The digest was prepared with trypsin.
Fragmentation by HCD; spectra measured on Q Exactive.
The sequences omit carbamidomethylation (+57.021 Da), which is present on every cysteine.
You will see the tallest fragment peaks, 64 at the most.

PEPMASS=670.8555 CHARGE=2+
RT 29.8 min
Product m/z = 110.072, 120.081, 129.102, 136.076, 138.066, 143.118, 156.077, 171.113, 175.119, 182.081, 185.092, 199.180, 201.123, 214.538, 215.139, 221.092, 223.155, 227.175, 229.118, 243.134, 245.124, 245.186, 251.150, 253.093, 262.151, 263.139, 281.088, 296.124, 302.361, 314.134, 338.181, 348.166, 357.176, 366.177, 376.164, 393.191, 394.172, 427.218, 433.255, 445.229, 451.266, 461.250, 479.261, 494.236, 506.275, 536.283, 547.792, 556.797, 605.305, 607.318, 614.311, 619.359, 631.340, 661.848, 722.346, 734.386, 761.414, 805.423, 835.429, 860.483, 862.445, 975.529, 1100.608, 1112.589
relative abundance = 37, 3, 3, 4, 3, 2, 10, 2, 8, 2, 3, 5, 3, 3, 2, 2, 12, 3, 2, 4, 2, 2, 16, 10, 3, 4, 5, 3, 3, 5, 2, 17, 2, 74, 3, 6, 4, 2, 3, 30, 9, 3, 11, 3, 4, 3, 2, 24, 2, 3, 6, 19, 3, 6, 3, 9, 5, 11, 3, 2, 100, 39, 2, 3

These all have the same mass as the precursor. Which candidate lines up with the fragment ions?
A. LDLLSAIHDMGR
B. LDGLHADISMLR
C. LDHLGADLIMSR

The peptide is LDHLGADLIMSR (C). Match counts for b and y ions: 5 for A, 13 for B and 19 for C.

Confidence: firm, 99%
Labelled peaks: y_1 +R = 175.119, y_2 +S = 262.151, y_3 +M = 393.191, y_4 +I = 506.275, y_5 +L = 619.359, y_6 +D = 734.386, y_7 +A = 805.423, y_8 +G = 862.445, y_9 +L = 975.529, y_10 +H = 1112.589, y_10++ = 556.797, y_11++ +D = 614.311, b_2 +LD = 229.118, b_3 +H = 366.177, b_4 +L = 479.261, b_5 +G = 536.283, b_6 +A = 607.318, b_7 +D = 722.346, b_8 +L = 835.429, y_2-NH3 = 245.124, y_3-NH3 = 376.164, y_10-H2O++ = 547.792, y_11-H2O++ = 605.305, b_3-H2O = 348.166, b_4-H2O = 461.250, a_2 = 201.123, a_3 = 338.181, a_4 = 451.266, precursor-H2O++ = 661.848, int(LG-CO) = 143.118, int(LG) = 171.113, int(LI-CO) = 199.180, int(HL-CO) = 223.155, int(LI) = 227.175, int(HL) = 251.150, int(DH) = 253.093, int(LGAD) = 357.176, imm. H = 110.072